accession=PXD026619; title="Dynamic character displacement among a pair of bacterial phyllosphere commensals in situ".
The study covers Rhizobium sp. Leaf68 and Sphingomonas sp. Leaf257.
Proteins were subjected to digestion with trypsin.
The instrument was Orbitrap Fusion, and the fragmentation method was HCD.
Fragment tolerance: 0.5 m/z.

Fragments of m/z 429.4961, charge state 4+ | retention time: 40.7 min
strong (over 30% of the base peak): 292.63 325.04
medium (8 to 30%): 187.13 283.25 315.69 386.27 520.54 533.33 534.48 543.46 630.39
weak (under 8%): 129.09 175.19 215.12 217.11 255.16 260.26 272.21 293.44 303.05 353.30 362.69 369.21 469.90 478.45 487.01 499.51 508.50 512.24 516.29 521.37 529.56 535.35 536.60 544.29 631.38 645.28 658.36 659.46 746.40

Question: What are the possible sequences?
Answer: RDRRPPPPLPFGGPR 99%

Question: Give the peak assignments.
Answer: [(175.19, "y1"), (386.27, "y4"), (533.33, "y5"), (630.39, "y6"), (315.69, "y6++"), (520.54, "y14+++"), (487.01, "b8++"), (325.04, "b8+++"), (543.46, "b9++"), (369.21, "y4-NH3"), (516.29, "y5-NH3"), (129.09, "a1"), (292.63, "b4++ or b7+++"), (631.38, "y6 M+1")]

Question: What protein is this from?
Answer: GcrA cell cycle regulator (SB4_16755, A0A147ILE8, Sphingomonas sanguinis), residues 206 to 220 (not unique: other genes encoding it, 6).

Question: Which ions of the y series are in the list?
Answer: y1, y4, y5, y6 and y14.